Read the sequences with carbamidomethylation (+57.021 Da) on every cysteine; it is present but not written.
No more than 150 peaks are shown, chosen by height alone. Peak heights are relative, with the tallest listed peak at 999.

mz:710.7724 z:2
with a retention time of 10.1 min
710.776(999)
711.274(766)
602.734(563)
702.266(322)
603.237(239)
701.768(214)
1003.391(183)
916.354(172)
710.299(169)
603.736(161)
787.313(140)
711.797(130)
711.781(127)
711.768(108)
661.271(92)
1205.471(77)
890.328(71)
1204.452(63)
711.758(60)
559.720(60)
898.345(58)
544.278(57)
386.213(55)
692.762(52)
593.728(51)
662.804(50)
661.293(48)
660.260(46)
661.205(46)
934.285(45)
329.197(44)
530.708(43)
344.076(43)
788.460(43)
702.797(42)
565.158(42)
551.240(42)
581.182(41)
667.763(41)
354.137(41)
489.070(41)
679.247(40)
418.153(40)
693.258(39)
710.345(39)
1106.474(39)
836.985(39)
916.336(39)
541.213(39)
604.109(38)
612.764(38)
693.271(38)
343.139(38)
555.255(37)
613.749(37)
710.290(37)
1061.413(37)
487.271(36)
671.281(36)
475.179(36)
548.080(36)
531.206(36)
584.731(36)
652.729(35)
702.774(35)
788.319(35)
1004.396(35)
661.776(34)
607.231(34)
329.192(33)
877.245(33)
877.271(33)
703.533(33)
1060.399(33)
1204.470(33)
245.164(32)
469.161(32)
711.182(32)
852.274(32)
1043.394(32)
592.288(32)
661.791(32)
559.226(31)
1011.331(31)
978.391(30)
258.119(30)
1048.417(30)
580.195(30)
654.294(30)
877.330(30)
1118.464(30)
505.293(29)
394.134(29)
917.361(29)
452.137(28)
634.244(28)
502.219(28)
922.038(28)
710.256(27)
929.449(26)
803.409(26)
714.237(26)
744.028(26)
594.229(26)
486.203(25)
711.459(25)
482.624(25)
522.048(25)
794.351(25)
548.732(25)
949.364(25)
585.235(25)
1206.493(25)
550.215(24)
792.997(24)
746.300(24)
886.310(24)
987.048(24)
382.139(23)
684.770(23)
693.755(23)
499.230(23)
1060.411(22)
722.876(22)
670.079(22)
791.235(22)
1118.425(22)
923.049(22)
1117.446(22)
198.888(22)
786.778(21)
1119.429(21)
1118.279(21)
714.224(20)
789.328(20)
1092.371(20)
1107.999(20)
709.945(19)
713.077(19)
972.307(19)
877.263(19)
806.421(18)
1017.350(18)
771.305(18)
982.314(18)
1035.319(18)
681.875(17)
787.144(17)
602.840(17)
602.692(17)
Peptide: SESGGSEY[Phospho]GTGPGR
Certainty: secure, 99%
Elemental formula: C53H82N17O27P
Mass error: -0.1 ppm
Matched intensity: 53%
Cleavages seen: 10 of 13
Order not shown by the fragments: S1-E2, P12-R14
Identified fragments: [(329.192, "y3"), (386.213, "y4"), (418.153, "b5"), (487.271, "y5"), (530.708, "y10 2+"), (531.206, "y10 2+ M+1"), (544.278, "y6"), (550.215, "y11-H2O 2+"), (559.226, "y11 2+"), (593.728, "y12-H2O 2+"), (594.229, "y12-H2O 2+ M+1"), (602.734, "y12 2+"), (603.237, "y12 2+ M+1"), (603.736, "y12 2+ M+2"), (634.244, "b7"), (701.768, "parent-H2O 2+"), (702.266, "parent-NH3 2+"), (702.774, "parent-NH3 2+ M+1"), (710.776, "parent 2+"), (711.274, "parent 2+ M+1"), (787.313, "y7"), (788.319, "y7 M+1"), (789.328, "y7 M+2"), (877.271, "b8"), (898.345, "y8-H2O"), (916.354, "y8"), (917.361, "y8 M+1"), (934.285, "b9"), (1003.391, "y9"), (1004.396, "y9 M+1"), (1035.319, "b10"), (1043.394, "y10-NH3"), (1060.411, "y10"), (1092.371, "b11"), (1117.446, "y11"), (1204.470, "y12")]

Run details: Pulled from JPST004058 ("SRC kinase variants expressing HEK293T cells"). Source species: Homo sapiens. Experimental condition: strain: HEK293T; material: cell lysate; extract: TiO2 phosphopeptide enrichment. Protease: trypsin.